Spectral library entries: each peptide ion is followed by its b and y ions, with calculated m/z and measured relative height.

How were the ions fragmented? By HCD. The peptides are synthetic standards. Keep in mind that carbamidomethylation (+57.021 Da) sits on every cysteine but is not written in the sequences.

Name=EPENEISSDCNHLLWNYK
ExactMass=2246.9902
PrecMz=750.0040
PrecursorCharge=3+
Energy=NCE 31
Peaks
  [147.113,43] (y1)
  [310.176,37] (y2)
  [356.145,4] (b3)
  [418.737,1] (y6^2)
  [424.219,33] (y3)
  [470.188,3] (b4)
  [487.266,1] (y7^2)
  [599.231,3] (b5)
  [610.298,28] (y4)
  [624.303,11] (y9^2)
  [681.817,17] (y10^2)
  [712.315,3] (b6)
  [723.382,32] (y5)
  [725.333,35] (y11^2)
  [768.849,100] (y12^2)
  [825.391,35] (y13^2)
  [836.466,13] (y6)
  [889.912,13] (y14^2)
  [946.933,5] (y15^2)
  [973.525,12] (y7)
  [1011.455,3] (y16^2)
  [1051.450,3] (b17^2)
  [1059.981,1] (y17^2)
  [1087.568,4] (y8)
  [1247.599,3] (y9)
  [1362.626,2] (y10)
  [1449.658,2] (y11)
  [1536.690,4] (y12)

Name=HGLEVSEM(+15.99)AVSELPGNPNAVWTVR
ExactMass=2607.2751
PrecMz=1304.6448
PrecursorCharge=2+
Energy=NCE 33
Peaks
  [175.119,18] (y1)
  [195.088,35] (b2)
  [274.187,3] (y2)
  [308.172,20] (b3)
  [375.235,9] (y3)
  [437.214,40] (b4)
  [536.283,28] (b5)
  [561.314,15] (y4)
  [623.315,11] (b6)
  [660.383,5] (y5)
  [731.420,5] (y6)
  [752.357,13] (b7)
  [845.463,3] (y7)
  [899.393,8] (b8)
  [942.516,32] (y8)
  [970.430,10] (b9)
  [1056.558,5] (y9)
  [1069.498,10] (b10)
  [1113.580,7] (y10)
  [1156.530,5] (b11)
  [1210.633,100] (y11)
  [1285.573,8] (b12)
  [1323.717,22] (y12)
  [1398.657,6] (b13)
  [1452.759,11] (y13)
  [1539.791,34] (y14)
  [1638.860,15] (y15)
  [1709.897,13] (y16)

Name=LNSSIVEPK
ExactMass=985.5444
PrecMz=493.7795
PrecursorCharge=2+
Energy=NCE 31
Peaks
  [147.113,41] (y1)
  [228.134,57] (b2)
  [244.166,100] (y2)
  [293.184,3] (y5^2)
  [315.166,9] (b3)
  [373.208,15] (y3)
  [402.198,4] (b4)
  [437.237,15] (y8^2)
  [472.277,25] (y4)
  [515.282,2] (b5)
  [585.361,21] (y5)
  [672.393,23] (y6)
  [759.425,67] (y7)
  [840.446,1] (b8)
  [873.468,38] (y8)